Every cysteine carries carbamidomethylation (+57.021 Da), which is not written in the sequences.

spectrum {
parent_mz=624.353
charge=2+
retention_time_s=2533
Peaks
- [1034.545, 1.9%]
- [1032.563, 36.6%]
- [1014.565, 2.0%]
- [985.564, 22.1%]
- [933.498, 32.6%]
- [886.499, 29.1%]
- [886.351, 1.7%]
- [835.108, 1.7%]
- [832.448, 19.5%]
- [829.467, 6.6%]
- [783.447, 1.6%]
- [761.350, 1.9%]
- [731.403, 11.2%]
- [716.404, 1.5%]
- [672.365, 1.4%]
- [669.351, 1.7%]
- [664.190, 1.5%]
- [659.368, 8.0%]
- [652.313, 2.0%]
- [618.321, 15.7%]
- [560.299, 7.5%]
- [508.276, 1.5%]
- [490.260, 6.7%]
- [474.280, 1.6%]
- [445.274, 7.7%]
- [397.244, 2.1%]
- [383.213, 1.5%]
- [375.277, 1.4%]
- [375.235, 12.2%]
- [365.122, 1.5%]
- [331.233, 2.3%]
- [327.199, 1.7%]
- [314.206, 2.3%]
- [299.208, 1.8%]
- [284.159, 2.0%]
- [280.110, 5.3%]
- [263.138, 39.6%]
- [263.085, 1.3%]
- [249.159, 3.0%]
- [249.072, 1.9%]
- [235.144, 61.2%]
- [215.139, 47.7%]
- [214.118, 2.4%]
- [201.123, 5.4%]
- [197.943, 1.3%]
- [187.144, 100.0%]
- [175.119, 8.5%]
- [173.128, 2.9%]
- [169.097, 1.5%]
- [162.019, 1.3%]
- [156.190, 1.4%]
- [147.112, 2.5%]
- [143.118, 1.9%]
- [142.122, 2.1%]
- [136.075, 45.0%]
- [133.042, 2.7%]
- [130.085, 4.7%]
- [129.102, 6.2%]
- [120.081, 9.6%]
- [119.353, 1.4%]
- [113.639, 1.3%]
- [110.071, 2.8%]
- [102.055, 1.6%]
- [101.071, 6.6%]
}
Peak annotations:
  147.112 y1 +K
  331.233 y3 +LA
  445.274 y4 +N
  560.299 y5 +D
  659.368 y6 +V
  829.467 y8 +GL
  886.499 y9 +G
  985.564 y10 +V
  263.138 b2 +VY
  129.102 y1-H2O
  130.085 y1-NH3
  201.123 y2-NH3
  314.206 y3-NH3
  235.144 a2
  214.118 VGG internal
  327.199 VGGL internal
  136.075 Imm-Y
Candidate: VYVGGLVDNLAK
Estimated probability: 99%
Modifications: none
Calculated mass: 1246.6921 Da
Intensity explained: 41%
Cleavages seen: 8 of 11
Species: Toxoplasma gondii
Neutral mass: 1246.691 Da
Residues whose order the peaks leave open: V1-Y2, G5-L6, L10-A11

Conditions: The origin of the sample is Toxoplasma gondii GT1. Toxoplasma gondii tachyzoites with the rhoptry kinase RON13 knocked down were compared with parental parasites. RON4 was immunoprecipitated and analysed by mass spectrometry to study the RON complex. The study aims to show how RON13 affects phosphorylation and invasion. Proteins were digested with trypsin. Note that the instrument was Q Exactive Plus.